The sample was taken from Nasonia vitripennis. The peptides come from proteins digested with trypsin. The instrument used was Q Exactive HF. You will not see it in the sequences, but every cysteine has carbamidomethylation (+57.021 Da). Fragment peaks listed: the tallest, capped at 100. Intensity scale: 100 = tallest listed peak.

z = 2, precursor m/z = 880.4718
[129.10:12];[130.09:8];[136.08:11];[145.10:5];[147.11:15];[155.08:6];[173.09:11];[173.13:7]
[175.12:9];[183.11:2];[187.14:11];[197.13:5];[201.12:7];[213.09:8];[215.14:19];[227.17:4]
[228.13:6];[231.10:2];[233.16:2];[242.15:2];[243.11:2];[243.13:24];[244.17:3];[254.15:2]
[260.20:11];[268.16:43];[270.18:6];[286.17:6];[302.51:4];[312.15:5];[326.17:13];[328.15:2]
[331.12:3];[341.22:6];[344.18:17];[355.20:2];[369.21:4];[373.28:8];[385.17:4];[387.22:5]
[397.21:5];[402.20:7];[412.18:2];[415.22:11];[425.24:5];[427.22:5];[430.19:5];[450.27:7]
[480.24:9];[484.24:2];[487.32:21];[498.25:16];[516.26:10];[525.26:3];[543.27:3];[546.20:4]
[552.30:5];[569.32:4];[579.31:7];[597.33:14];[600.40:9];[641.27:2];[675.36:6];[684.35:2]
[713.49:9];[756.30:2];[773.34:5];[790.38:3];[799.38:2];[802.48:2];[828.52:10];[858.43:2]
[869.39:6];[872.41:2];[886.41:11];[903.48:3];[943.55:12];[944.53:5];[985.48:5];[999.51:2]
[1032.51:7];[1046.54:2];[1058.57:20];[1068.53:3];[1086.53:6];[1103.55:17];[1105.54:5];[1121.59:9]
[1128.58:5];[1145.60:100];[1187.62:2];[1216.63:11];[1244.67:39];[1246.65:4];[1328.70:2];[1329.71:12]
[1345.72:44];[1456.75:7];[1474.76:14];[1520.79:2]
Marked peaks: 147.11 [y1 +K]; 260.20 [y2 +I]; 373.28 [y3 +L]; 487.32 [y4 +N]; 600.40 [y5 +L]; 713.49 [y6 +L]; 828.52 [y7 +D]; 943.55 [y8 +D]; 1058.57 [y9 +D]; 1145.60 [y10 +S]; 1244.67 [y11 +V]; 1345.72 [y12 +T]; 1474.76 [y13 +E]; 173.09 [b2 +AT]; 286.17 [b3 +L]; 415.22 [b4 +E]; 516.26 [b5 +T]; 129.10 [y1-18]; 130.09 [y1-17]; 1128.58 [y10-17]; 1328.70 [y12-17]; 1456.75 [y13-18]; 155.08 [b2-18]; 268.16 [b3-18]; 397.21 [b4-18]; 498.25 [b5-18]; 597.33 [b6-18]; 684.35 [b7-18]; 799.38 [b8-18]; 145.10 [a2]; 387.22 [a4]; 173.13 [TV-28 internal]; 183.11 [TV-18 internal]; 187.14 [TL-28 internal]; 197.13 [TL-18 internal]; 201.12 [TV internal]; 213.09 [ET-18 internal]; 215.14 [TL internal]; 227.17 [LL internal]; 228.13 [LN internal]; 231.10 [ET internal]; 243.13 [LE internal]; 326.17 [TLE-18 internal]; 341.22 [LLN internal]; 344.18 [TLE internal]
Likeliest peptide: ATLETVSDDDLLNLIK 99%
Modified residues: none
Monoisotopic mass: 1758.9251 Da
Precursor mass error: +2.2 ppm
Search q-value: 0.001
Precursor neutral mass: 1758.929 Da
Peptide ends: one end was not made by the enzyme
Stretches of unproven order: A1-T2